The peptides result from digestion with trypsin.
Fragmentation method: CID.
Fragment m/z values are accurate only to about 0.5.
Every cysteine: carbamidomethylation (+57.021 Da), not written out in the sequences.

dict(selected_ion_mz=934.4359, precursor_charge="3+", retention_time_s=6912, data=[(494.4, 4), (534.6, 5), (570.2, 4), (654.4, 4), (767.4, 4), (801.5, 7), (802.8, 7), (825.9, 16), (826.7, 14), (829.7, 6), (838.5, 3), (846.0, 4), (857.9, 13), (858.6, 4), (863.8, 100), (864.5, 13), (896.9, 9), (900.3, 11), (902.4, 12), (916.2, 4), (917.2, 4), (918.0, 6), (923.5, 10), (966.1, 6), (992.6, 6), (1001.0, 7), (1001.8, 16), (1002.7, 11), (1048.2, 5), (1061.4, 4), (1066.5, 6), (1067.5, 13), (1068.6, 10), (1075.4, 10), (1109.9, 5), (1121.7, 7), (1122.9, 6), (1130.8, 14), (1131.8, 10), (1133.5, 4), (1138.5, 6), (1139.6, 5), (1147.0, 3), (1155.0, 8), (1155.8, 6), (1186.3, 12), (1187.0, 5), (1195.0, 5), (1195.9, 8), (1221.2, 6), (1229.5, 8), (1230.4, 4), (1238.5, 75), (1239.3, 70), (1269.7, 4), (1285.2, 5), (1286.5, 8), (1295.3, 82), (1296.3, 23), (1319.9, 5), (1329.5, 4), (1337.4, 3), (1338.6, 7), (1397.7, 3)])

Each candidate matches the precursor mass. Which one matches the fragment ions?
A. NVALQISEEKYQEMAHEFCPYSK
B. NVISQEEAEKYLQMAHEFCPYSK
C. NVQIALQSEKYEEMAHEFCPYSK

NVISQEEAEKYLQMAHEFCPYSK, option B. Tally of matched b and y ions: 10 for A, 17 for B and 13 for C.

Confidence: very high
Annotation: 863.8 is y21^3, 1238.5 is y20^2, 1001.8 is y16^2, 825.9 is y20^3, 1130.8 is y18^2, 1067.5 is y8, 1068.6 is y8 iso1, 1155.0 is b19^2, 801.5 is y6, 1001.0 is b17^2, 1138.5 is y9, 966.1 is y15^2, 1139.6 is y9 iso1, 1269.7 is y10, 494.4 is y4, 1397.7 is y11